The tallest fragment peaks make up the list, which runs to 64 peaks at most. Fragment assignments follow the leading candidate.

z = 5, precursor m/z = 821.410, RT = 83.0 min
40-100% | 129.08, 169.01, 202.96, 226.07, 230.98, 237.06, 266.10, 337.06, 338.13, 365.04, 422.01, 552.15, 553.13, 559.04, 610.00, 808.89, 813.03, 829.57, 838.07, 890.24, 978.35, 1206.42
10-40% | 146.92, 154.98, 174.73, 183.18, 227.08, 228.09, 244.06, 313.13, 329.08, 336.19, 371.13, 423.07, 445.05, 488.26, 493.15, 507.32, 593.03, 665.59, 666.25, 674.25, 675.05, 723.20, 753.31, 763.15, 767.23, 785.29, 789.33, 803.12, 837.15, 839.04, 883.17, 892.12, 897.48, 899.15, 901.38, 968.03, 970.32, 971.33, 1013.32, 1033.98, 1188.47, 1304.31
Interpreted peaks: {"146.92": "y1", "488.26": "y4", "559.04": "y5", "674.25": "y6", "803.12": "y7", "978.35": "y19^2+", "237.06": "b2", "336.19": "b3", "552.15": "b5", "129.08": "y1-H2O", "785.29": "y7-H2O"}
Putative peptide: VHVSEEGTEPEAM[Oxidation]LQ[Deamidated]VLGPKPALPAGTEDTAKEDAANRK
Assignment confidence: outside chance
Lower-ranked matches: VHVSEEGTEPEAM[Oxidation]LQVLGPKPALPAGTEDTAKEDAANRK via the M+1 peak (outside chance)
Observed mass: 4102.014 Da

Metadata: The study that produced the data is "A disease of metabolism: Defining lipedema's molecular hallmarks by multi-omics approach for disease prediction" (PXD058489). Species: Homo sapiens. Sample conditions: run type: fraction series; material: subcutaneous adipose tissue; fraction: gel slice 1. The protease used was trypsin. Spectra from Orbitrap Fusion Lumos. Fragment m/z values are accurate only to about 0.5.